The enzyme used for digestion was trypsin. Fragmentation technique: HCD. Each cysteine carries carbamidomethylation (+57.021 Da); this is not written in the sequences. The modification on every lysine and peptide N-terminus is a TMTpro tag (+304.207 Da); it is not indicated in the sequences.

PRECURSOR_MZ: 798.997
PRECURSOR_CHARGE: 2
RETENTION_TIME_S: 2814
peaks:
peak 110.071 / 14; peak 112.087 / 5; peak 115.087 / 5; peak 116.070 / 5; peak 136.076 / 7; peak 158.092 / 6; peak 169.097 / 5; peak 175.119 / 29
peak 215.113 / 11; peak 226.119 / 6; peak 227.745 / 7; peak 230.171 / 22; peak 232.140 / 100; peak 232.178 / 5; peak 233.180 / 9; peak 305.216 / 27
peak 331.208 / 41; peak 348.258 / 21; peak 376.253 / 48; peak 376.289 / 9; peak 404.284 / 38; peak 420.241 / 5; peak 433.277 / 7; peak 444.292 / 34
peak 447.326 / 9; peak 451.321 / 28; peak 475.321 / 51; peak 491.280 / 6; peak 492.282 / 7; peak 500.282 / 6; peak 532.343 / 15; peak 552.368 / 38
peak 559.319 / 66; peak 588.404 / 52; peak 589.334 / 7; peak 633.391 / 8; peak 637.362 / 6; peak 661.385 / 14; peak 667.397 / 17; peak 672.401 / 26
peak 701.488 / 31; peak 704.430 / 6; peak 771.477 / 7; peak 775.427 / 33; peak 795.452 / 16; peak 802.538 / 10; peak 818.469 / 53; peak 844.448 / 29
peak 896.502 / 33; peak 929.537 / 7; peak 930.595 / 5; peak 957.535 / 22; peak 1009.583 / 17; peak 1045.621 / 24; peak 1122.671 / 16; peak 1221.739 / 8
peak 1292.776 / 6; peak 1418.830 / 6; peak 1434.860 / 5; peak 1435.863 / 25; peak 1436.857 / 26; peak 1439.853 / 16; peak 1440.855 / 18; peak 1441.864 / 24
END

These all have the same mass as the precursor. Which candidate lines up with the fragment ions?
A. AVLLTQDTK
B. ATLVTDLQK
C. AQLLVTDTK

A (AVLLTQDTK). Matching b and y ions: 15 for A, 3 for B and 7 for C.

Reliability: 99%
Ions assigned:
ion	m/z
y1+	451.321
y2+	552.368
y3+	667.397
y4+	795.452
y5+	896.502
y6+	1009.583
y7+	1122.671
y8+	1221.739
b1+	376.253
b2+	475.321
b3+	588.404
b4+	701.488
b5+	802.538
b6+	930.595
b7+	1045.621
a1+	348.258
a2+	447.326
tag ion	305.216